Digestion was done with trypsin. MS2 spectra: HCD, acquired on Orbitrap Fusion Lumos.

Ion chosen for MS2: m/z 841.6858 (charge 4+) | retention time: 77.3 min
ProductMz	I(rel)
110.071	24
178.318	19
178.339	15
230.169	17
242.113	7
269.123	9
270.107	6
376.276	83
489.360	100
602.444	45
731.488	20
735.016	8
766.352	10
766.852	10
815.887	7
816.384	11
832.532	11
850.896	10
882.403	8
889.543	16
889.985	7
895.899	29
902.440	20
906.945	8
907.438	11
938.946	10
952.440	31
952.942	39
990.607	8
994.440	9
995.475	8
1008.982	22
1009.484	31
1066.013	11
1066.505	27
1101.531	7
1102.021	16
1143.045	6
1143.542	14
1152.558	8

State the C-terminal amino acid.
K, that is, lysine.

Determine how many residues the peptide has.
29 residues in total.

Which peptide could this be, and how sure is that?
LWGDHGQEALESAHVC[+57.0215]LINATATGTEILK[+229.1629] (99%)

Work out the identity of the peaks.
110.07,imm. H
230.17,cleaved tag
376.28,y1
489.36,y2
602.44,y3
731.49,y4
766.35,b14^2
766.85,b14^2+i
815.89,b15^2
816.38,b15^2+i
832.53,y5
889.54,y6
895.90,b16^2
952.44,b17^2
952.94,b17^2+i
990.61,y7
994.44,b9
1008.98,b18^2
1009.48,b18^2+i
1066.01,b19^2
1066.51,b19^2+i
1101.53,b20^2
1143.05,b21-18^2
1143.54,b21-17^2